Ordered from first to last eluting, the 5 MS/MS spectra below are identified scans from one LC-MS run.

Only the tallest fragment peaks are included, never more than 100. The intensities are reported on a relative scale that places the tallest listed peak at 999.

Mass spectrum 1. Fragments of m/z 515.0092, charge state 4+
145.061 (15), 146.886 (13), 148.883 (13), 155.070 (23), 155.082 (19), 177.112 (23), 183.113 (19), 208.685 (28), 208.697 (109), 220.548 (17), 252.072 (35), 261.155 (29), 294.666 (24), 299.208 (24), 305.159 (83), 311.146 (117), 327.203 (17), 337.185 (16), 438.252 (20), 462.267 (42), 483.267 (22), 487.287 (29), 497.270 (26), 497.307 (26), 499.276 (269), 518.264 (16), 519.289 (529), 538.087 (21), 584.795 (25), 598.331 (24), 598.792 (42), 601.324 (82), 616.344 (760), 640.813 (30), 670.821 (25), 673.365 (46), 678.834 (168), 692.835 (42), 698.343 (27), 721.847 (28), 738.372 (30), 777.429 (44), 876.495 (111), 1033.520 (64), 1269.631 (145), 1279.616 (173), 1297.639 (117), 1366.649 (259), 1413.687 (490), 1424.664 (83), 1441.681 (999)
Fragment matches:
462.267 → y4
519.289 → y5 +G
616.344 → y6 +P
673.365 → y7 +G
337.185 → y7²⁺
145.061 → b2 +SG
1033.520 → b10
598.792 → b11²⁺ +Y
1297.639 → b12 +T
692.835 → b13²⁺ +S
1441.681 → b14 +G
598.331 → y6-H2O
1279.616 → b12-H2O
1366.649 → b13-H2O
1424.664 → b14-NH3
1269.631 → a12
1413.687 → a14
155.082 → int. GP
Peptide: SGPRAFSSRSYTSGPGSRIS
Match confidence: good
Other contenders: none close

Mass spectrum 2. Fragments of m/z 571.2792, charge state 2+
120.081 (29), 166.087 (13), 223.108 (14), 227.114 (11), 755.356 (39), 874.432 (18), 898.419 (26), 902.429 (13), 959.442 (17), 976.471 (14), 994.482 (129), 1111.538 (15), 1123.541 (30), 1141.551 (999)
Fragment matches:
166.087 → y1 +F
223.108 → y2 +G
898.419 → y9
976.471 → b10
227.114 → b2-NH3
755.356 → b8-NH3
902.429 → b9-NH3
959.442 → b10-NH3
1141.551 → parent
120.081 → imm F
Peptide: SRSGRGGNFGF
Match confidence: good
Other contenders: none close

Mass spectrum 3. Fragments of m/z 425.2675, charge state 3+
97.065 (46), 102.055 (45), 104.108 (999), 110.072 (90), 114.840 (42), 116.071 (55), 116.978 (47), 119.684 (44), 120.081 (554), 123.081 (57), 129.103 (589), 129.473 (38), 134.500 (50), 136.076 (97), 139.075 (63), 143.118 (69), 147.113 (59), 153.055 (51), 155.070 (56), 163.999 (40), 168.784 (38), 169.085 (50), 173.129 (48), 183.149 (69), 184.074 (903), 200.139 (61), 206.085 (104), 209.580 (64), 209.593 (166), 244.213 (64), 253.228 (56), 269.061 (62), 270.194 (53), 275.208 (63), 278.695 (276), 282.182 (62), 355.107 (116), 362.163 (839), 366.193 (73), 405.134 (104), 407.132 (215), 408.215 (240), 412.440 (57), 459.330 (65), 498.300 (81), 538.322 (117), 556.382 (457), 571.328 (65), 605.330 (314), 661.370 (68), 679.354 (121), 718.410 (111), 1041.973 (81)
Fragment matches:
147.113 → y1 +K
275.208 → y2 +K
459.330 → y4 +LA
556.382 → y5 +P
278.695 → y5²⁺
605.330 → b5
718.410 → b6 +L
129.103 → y1-H2O
282.182 → int. PLA
102.055 → imm E
120.081 → imm F
Peptide: KLFSELPLAKK
Match confidence: firm
Other contenders: none close

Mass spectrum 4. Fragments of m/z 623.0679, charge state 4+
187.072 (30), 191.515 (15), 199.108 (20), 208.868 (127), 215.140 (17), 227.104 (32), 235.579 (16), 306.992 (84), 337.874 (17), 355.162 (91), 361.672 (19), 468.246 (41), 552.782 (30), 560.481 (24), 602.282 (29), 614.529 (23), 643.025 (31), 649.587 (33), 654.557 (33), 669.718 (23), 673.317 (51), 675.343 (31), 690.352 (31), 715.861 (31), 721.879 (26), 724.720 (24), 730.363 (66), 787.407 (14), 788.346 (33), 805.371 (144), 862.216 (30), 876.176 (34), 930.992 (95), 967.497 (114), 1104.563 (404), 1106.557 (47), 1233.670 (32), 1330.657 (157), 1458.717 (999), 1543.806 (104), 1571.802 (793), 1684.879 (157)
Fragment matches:
805.371 → y8
967.497 → b8
1104.563 → b9 +H
552.782 → b9²⁺
1330.657 → b11 +PE
1458.717 → b12 +Q
1571.802 → b13 +L
1684.879 → b14 +I
187.072 → y2-NH3
788.346 → y8-NH3
1106.557 → y19-H2O²⁺
1543.806 → a13
199.108 → int. PE-CO
215.140 → int. IT
227.104 → int. PE
355.162 → int. PEQ
468.246 → int. PEQL
Peptide: TGTYRQLFHPEQLITGKEDAAN
Match confidence: good
Other contenders: none close

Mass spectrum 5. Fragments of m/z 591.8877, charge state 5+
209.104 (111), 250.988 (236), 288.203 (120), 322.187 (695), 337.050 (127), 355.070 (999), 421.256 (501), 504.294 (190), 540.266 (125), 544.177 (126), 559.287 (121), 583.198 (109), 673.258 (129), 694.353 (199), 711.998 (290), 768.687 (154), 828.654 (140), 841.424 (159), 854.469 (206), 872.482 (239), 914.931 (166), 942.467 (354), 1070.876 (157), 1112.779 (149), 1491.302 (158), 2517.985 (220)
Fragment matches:
288.203 → y2 +LR
694.353 → y5 +YNE
841.424 → y6 +F
942.467 → y7 +T
540.266 → y8²⁺ +H
711.998 → y16³⁺
421.256 → b4
504.294 → b5-H2O
Peptide: HGIITNWDDMEKIWHHTFYNELR
Match confidence: good
Other contenders: none close

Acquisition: Organism: Homo sapiens. Survey of the MHC class I immunopeptidome of primary high-grade serous ovarian cancer tumors to find tumor-specific antigens, including those from non-exonic and aberrantly expressed sequences. Each tumor was analysed separately, with some tumors injected twice; there are no treatment or control groups. Recorded for this sample: material: ovarian tumor tissue; clinical group: high-grade serous ovarian carcinoma; extract: MHC class I immunoprecipitated peptides (W6/32). No protease was used to prepare these peptides. The mass spectrometer used for acquisition was Q Exactive HF.